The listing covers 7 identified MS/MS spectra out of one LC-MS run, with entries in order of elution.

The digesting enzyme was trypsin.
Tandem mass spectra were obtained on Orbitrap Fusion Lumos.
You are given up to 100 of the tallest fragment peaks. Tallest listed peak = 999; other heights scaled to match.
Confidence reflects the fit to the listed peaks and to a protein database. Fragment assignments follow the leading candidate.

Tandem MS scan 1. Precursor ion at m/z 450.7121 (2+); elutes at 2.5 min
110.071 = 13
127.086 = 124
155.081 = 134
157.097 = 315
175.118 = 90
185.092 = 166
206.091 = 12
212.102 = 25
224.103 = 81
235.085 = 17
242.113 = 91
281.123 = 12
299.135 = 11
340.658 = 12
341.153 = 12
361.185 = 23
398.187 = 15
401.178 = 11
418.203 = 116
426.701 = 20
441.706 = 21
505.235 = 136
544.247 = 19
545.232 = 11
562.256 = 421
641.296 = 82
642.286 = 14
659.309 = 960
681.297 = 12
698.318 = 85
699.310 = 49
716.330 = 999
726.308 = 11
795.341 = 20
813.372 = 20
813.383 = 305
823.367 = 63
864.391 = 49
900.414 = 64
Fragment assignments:
- y1, 175.118
- y3, 361.185
- y4, 418.203
- y5, 505.235
- y6, 562.256
- y7, 659.309
- y8, 716.330
- y9, 813.383
- b2, 185.092
- b3, 242.113
- b9, 726.308
- y4-17, 401.178
- y6-18, 544.247
- y6-17, 545.232
- y7-18, 641.296
- y7-17, 642.286
- y8-18, 698.318
- y8-17, 699.310
- y9-18^2+, 398.187
- b3-18, 224.103
- a2, 157.097
- precursor-18^2+, 441.706
- precursor, 900.414
- int(PG-28), 127.086
- int(PG), 155.081
- int(GPG), 212.102
- int(GPGS), 299.135
Matches:
1. SPGPGSGGER (99%)
Modified residues: none
Matched intensity: 94%
Neutral mass: 899.410 Da

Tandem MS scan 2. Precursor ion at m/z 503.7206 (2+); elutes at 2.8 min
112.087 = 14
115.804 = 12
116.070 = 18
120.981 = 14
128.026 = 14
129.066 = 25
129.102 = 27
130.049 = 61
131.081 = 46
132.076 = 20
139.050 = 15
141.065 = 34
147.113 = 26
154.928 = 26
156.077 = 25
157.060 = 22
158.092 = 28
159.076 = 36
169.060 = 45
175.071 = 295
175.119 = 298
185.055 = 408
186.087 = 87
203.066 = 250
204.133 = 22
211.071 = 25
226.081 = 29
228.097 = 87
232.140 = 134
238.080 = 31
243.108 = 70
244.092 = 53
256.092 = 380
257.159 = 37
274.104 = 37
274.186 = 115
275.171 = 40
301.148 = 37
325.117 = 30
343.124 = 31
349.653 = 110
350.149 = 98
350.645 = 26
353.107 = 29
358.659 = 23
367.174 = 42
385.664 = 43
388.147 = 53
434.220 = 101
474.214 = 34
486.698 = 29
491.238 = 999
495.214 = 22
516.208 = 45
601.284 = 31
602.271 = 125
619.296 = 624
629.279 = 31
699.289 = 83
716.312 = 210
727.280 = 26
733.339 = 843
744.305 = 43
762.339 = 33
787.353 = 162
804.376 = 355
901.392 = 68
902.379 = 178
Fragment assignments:
- y1, 175.119
- y2, 274.186
- y3, 434.220
- y4, 491.238
- y5, 619.296
- y6, 733.339
- y6^2+, 367.174
- y7, 804.376
- b2, 203.066
- b3, 274.104
- b4, 388.147
- b5, 516.208
- y1-17, 158.092
- y2-17, 257.159
- y4-17, 474.214
- y5-17, 602.271
- y6-17, 716.312
- y6-17^2+, 358.659
- y7-17, 787.353
- b2-18, 185.055
- b3-18, 256.092
- a2, 175.071
- precursor-17^2+, 495.214
- int(SA-28), 131.081
- int(SA-18), 141.065
- int(SA), 159.076
- int(AN), 186.087
- int(NQ), 243.108
- imm(R-17), 112.087
Matches:
1. DSANQGC[Carbamidomethyl]VR (99%)
Modified residues: carbamidomethylation on C7
Matched intensity: 77%
Neutral mass: 1005.427 Da

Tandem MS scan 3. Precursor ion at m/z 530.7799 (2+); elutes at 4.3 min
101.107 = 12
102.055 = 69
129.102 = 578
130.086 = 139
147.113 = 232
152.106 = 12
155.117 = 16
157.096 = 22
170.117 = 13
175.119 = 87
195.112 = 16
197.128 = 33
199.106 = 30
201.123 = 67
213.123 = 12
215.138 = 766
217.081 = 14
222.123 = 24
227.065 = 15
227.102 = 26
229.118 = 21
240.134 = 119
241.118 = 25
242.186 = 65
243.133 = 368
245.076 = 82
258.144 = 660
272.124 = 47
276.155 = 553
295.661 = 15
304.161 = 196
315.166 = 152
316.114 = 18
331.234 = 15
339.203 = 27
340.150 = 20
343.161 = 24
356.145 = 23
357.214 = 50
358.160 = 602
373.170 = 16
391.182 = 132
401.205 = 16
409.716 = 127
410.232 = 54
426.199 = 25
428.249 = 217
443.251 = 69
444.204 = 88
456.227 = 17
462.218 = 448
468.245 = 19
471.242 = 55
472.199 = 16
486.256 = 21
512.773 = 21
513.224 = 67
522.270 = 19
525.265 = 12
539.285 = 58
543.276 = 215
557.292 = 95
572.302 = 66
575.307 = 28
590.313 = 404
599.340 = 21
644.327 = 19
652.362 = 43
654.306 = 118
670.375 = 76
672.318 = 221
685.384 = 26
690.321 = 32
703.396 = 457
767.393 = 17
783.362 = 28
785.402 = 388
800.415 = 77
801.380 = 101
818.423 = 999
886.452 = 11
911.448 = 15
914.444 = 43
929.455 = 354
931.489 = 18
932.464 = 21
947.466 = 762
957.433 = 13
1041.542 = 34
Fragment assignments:
- y1, 147.113
- y2, 276.155
- y3, 391.182
- y4, 462.218
- y5, 590.313
- y5^2+, 295.661
- y6, 703.396
- y7, 818.423
- y7^2+, 409.716
- y8, 947.466
- b2, 243.133
- b3, 358.160
- b4, 471.242
- b5, 599.340
- b6, 670.375
- b7, 785.402
- b8, 914.444
- y1-18, 129.102
- y1-17, 130.086
- y2-18, 258.144
- y3-18, 373.170
- y4-18, 444.204
- y5-18, 572.302
- y6-18, 685.384
- y7-18, 800.415
- y7-17^2+, 401.205
- y8-18, 929.455
- b3-18, 340.150
- b6-18, 652.362
- b7-18, 767.393
- a2, 215.138
- a4, 443.251
- a8, 886.452
- precursor-17^2+, 522.270
- int(DL-28), 201.123
- int(ED-28), 217.081
- int(ED-18), 227.065
- int(DL), 229.118
- int(LK), 242.186
- int(ED), 245.076
- int(KAD), 315.166
- int(ADE), 316.114
- int(DLK), 357.214
- int(DLKA), 428.249
- int(EDLK), 486.256
- imm(K), 101.107
- imm(E), 102.055
Matches:
1. LEDLKADEK (99%)
Modified residues: none
Matched intensity: 82%
Neutral mass: 1059.545 Da

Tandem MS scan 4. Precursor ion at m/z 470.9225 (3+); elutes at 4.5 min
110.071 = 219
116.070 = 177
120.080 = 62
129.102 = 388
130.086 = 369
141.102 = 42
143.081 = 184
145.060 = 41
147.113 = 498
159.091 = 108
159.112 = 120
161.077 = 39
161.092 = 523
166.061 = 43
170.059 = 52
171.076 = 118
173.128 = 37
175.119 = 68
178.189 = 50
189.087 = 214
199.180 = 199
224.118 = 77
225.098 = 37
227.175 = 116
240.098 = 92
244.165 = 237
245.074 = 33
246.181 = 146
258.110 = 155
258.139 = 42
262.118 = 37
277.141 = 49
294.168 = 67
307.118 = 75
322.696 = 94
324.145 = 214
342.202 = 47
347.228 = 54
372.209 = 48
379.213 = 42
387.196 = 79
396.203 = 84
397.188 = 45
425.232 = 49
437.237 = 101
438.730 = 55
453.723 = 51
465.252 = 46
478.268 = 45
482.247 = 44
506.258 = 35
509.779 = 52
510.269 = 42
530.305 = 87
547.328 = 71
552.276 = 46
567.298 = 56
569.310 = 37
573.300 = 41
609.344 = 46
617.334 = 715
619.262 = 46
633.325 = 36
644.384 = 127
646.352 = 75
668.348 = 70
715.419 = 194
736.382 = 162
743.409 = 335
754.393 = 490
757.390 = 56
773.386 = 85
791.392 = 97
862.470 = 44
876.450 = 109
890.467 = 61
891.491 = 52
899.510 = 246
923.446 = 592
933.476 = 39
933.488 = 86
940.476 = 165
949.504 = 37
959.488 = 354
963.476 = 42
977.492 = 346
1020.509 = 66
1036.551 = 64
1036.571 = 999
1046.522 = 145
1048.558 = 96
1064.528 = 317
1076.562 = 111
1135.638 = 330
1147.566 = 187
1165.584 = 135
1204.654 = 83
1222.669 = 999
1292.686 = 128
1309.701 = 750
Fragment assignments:
- y1, 147.113
- y2, 246.181
- y3, 347.228
- y4, 478.268
- y6, 646.352
- y7, 743.409
- y7^2+, 372.209
- y8, 899.510
- y9, 1036.571
- y10, 1135.638
- y11, 1222.669
- y12, 1309.701
- y12^3+, 437.237
- b2, 189.087
- b6, 668.348
- b9, 933.488
- b10, 1064.528
- b11, 1165.584
- y1-18, 129.102
- y1-17, 130.086
- y9-18^2+, 509.779
- y11-18, 1204.654
- y12-17, 1292.686
- b2-18, 171.076
- b3-18, 258.110
- b10-18, 1046.522
- b11-18, 1147.566
- a2, 161.092
- int(HR), 294.168
- int(PPAM), 397.188
- imm(H), 110.071
Matches:
1. TSSVHRPPAMTVK (99%)
Modified residues: none
Matched intensity: 51%
Neutral mass: 1409.746 Da

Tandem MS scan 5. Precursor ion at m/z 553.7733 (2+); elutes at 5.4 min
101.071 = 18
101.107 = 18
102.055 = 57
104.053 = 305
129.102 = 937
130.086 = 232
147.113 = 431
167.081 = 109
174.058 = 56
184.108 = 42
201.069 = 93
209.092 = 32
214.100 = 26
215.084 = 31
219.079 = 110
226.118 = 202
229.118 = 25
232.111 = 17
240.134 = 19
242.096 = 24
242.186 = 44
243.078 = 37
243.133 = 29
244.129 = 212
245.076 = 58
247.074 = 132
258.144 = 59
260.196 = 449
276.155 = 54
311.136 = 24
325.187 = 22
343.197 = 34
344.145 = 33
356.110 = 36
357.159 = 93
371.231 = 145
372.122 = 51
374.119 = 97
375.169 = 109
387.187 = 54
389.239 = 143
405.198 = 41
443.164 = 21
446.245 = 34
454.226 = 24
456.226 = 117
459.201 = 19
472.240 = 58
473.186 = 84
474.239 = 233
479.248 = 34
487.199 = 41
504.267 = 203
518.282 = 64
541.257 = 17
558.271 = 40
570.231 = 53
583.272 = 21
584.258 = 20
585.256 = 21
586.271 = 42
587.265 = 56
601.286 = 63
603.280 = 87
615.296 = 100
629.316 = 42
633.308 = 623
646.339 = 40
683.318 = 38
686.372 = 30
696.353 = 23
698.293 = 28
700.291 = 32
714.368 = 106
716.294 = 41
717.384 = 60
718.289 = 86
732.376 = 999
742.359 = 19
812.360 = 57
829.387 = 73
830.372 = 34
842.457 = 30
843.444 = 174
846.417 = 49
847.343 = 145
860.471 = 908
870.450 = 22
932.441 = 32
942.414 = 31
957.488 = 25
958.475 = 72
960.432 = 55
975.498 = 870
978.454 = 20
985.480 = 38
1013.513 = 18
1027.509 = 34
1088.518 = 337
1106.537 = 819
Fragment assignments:
- y1, 147.113
- y2, 260.196
- y3, 389.239
- y4, 504.267
- y5, 633.308
- y6, 732.376
- y7, 860.471
- y8, 975.498
- b2, 247.074
- b3, 375.169
- b4, 474.239
- b5, 603.280
- b7, 847.343
- b8, 960.432
- y1-18, 129.102
- y1-17, 130.086
- y2-18, 242.186
- y3-18, 371.231
- y5-18, 615.296
- y6-18, 714.368
- y7-18, 842.457
- y7-17, 843.444
- y8-18, 957.488
- y8-17, 958.475
- y8-18^2+, 479.248
- b3-18, 357.159
- b4-18, 456.226
- b6-18, 700.291
- b8-18, 942.414
- a2, 219.079
- a4, 446.245
- a8, 932.441
- precursor, 1106.537
- int(VE), 229.118
- int(EL), 243.133
- int(DK), 244.129
- int(ED), 245.076
- int(DKV), 343.197
- int(VED), 344.145
- int(EDE-18), 356.110
- int(EDE), 374.119
- int(DKVE), 472.240
- int(VEDE), 473.186
- int(EDEL), 487.199
- imm(K), 101.107
- imm(E), 102.055
- imm(M), 104.053
Matches:
1. MDKVEDELK (99%)
Modified residues: none
Matched intensity: 79%
Neutral mass: 1105.532 Da

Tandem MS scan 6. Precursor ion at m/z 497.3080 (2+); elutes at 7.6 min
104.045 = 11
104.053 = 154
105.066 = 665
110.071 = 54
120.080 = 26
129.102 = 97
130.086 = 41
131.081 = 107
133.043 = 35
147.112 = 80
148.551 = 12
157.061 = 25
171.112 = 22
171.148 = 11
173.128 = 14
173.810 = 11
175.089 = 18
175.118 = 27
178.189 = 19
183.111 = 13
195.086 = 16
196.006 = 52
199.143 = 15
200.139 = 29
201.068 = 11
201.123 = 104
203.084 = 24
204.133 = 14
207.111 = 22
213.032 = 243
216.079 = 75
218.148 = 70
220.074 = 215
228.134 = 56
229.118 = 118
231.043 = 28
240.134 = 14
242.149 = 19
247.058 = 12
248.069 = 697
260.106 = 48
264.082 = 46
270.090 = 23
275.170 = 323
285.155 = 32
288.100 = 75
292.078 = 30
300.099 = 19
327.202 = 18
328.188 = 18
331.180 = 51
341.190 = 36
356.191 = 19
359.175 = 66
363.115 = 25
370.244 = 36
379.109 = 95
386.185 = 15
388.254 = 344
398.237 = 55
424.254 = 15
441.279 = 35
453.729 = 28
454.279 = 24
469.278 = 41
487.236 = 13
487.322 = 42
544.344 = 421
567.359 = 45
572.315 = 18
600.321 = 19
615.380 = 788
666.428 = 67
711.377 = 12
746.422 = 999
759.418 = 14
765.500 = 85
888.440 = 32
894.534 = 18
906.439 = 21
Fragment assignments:
- y1, 147.112
- y2, 204.133
- y3, 341.190
- y4, 454.279
- y5, 567.359
- y6, 666.428
- y7, 765.500
- y8, 894.534
- b2, 229.118
- b3, 328.188
- b8^2+, 424.254
- y1-18, 129.102
- y1-17, 130.086
- a2, 201.123
- imm(H), 110.071
Matches:
1. VEVVLLHGK (90%)
Modified residues: none
Matched intensity: 11%
Neutral mass: 992.601 Da
Probable second peptide in the scan: SC[Carbamidomethyl]MAGVLGAK, charge 2, m/z 497.25; its peaks: y2 218.148, b2 248.069, y3 275.170, b3 379.109, y4 388.254, y5 487.322, y6 544.344, y7 615.380, y8 746.422

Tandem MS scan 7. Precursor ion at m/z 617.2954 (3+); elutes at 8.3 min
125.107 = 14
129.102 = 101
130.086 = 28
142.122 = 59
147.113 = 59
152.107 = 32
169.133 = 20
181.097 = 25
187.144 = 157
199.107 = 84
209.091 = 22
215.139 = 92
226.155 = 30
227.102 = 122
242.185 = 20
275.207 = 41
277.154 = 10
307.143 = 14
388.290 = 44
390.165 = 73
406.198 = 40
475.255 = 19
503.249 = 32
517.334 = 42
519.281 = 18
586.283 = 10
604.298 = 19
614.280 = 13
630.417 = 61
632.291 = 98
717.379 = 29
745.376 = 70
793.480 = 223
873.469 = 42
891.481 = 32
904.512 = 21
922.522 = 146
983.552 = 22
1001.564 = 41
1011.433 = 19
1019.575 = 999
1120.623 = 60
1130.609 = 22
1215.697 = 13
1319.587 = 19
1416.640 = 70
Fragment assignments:
- y1, 147.113
- y2, 307.143
- y10, 1319.587
- y11, 1416.640
- b2, 209.091
- y1-18, 129.102
- y1-17, 130.086
- a2, 181.097
Matches:
1. [Gln->pyro-Glu]-QPPKPPQIHYC[Carbamidomethyl]DVC[Carbamidomethyl]K (90%)
Modified residues: cyclisation to pyroglutamate on the N-terminus, carbamidomethylation on C11 and carbamidomethylation on C14
Matched intensity: 10%
Neutral mass: 1848.864 Da
Probable second peptide in the scan: LTPEYLELKK, charge 2, m/z 617.36; its peaks: b2 215.139, y2 275.207, y3 388.290, y4 517.334, b5 604.298, y5 630.417, b6 717.379, y6 793.480, y7 922.522, y8 1019.575, y9 1120.623